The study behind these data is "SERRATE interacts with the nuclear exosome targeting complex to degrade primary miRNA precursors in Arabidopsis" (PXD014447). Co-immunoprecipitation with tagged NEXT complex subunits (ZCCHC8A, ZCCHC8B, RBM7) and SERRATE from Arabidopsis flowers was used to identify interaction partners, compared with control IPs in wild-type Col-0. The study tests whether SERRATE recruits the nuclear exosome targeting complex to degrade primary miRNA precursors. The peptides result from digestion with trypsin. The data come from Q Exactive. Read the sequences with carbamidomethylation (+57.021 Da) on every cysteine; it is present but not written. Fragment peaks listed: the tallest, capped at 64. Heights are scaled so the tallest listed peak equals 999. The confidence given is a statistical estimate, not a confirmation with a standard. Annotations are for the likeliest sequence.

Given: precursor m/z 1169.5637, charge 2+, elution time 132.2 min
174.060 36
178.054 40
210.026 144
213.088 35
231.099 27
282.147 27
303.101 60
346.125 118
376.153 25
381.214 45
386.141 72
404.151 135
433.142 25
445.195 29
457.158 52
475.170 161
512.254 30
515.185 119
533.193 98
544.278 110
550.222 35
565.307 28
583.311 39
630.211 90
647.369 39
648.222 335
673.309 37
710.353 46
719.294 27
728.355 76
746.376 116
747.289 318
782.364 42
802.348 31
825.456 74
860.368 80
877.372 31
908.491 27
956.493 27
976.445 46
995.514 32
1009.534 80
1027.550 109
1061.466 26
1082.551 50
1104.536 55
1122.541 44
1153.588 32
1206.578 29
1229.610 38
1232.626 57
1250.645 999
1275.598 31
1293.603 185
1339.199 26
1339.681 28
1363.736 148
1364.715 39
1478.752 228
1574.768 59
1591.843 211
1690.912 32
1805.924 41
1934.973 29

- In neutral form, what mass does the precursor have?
  2337.113 Da, the result of (m/z minus 1.00728) times 2.

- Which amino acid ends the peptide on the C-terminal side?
  Lysine (K).

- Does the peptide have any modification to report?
  Yes. Mods: acetylation on the N-terminus.

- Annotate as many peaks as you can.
  647.369 = y6+ | 908.491 = y8+ +NF | 995.514 = y9+ +S | 1082.551 = y10+ +S | 1153.588 = y11+ +A | 1250.645 = y12+ +P | 1363.736 = y13+ +I | 1478.752 = y14+ +D | 1591.843 = y15+ +L | 1690.912 = y16+ +V | 1805.924 = y17+ +D | 1934.973 = y18+ +E | 174.060 = b1+ +(+42.01)-M | 303.101 = b2+ +E | 404.151 = b3+ +T | 533.193 = b4+ +E | 648.222 = b5+ +D | 747.289 = b6+ +V | 860.368 = b7+ +L | 1232.626 = y12-H2O+ | 386.141 = b3-H2O+ | 515.185 = b4-H2O+ | 630.211 = b5-H2O+ | 376.153 = a3+ | 719.294 = a6+ | 213.088 = internal-ET-H2O | 231.099 = internal-ET | 346.125 = internal-TED | 445.195 = internal-TEDV | 475.170 = internal-ETED

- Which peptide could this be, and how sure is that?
  (+42.01)-METEDVLDIPASSNFGSEVKK 0.99

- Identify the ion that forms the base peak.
  The peak at m/z 1250.645 belongs to y12+, i.e. the last 12 residues (PASSNFGSEVKK), charge 1+.